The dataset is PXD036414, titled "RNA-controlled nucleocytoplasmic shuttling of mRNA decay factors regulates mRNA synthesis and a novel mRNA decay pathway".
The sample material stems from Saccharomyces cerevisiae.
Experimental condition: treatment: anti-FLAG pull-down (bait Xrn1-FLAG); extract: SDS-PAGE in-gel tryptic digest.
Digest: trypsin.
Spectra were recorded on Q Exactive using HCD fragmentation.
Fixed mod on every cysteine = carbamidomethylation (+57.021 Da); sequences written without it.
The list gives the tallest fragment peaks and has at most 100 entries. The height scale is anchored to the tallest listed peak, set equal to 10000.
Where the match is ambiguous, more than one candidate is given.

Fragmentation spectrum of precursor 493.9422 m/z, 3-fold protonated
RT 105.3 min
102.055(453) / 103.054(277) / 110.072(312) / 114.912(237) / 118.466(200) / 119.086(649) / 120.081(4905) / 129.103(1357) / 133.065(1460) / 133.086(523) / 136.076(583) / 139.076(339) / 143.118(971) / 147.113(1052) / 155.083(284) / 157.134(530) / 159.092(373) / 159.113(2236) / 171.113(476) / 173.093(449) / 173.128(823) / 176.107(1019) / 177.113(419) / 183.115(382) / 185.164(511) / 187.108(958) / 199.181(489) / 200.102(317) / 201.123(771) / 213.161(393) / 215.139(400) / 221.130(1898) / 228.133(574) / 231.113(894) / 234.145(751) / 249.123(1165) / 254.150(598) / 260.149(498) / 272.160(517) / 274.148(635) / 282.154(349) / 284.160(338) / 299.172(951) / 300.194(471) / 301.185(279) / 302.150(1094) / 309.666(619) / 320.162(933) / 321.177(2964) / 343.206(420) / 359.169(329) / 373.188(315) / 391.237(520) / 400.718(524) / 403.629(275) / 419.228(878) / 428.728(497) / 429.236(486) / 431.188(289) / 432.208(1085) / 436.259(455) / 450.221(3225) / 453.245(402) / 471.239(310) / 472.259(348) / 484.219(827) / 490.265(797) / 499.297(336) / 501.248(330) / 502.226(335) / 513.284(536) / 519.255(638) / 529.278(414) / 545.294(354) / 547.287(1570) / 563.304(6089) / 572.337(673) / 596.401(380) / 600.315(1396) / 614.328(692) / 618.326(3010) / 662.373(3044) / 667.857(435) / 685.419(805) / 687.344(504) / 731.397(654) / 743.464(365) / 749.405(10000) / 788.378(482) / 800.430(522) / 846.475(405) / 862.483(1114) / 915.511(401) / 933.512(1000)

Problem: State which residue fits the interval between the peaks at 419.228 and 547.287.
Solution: A difference of 128.059 is observed; it matches glutamine (Q), residue mass 128.059.

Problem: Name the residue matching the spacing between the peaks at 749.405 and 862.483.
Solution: Spacing 113.078 -> leucine or isoleucine (L/I), residue mass 113.084.

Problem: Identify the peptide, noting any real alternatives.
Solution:
1. FTAVQALSVIESSK (very high, 99%)

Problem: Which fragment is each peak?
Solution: 749.405: y7, 563.304: y5, 120.081: Imm-F, 450.221: y4, 662.373: y6, 618.326: b6, 321.177: y3, 159.113: int. SV-CO, 221.130: a2, 547.287: b5, 600.315: b6-H2O, 129.103: y1-H2O, 249.123: b2, 862.483: y8, 302.150: b3-H2O, 432.208: y4-H2O, 147.113: y1, 143.118: int. AV-CO, 187.108: int. SV, 299.172: int. AVQ, 320.162: b3, 231.113: b2-H2O, 419.228: b4, 173.128: int. LS-CO, 201.123: int. LS, 234.145: y2, 254.150: int. TAV-H2O, 228.133: int. VQ, 800.430: b8-H2O, 272.160: int. TAV, 185.164: int. VI-CO, 429.236: int. SVIE, 171.113: int. AV, 300.194: int. LSV, 102.055: Imm-E, 173.093: int. TA, 529.278: b5-H2O, 915.511: y9-H2O, 213.161: int. VI, 183.115: int. LS-H2O, 545.294: y5-H2O, 282.154: y5^2, 200.102: int. QA, 155.083: int. TA-H2O

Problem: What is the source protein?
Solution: RNA cytidine acetyltransferase (KRE33, P53914), residues 796 to 809.

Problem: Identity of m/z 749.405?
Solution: You are looking at y7 at m/z 749.405, which corresponds to the last 7 residues (SVIESSK), charge 1+.

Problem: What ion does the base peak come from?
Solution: m/z 749.405 is assigned as y7, that is, the last 7 residues (SVIESSK), charge 1+.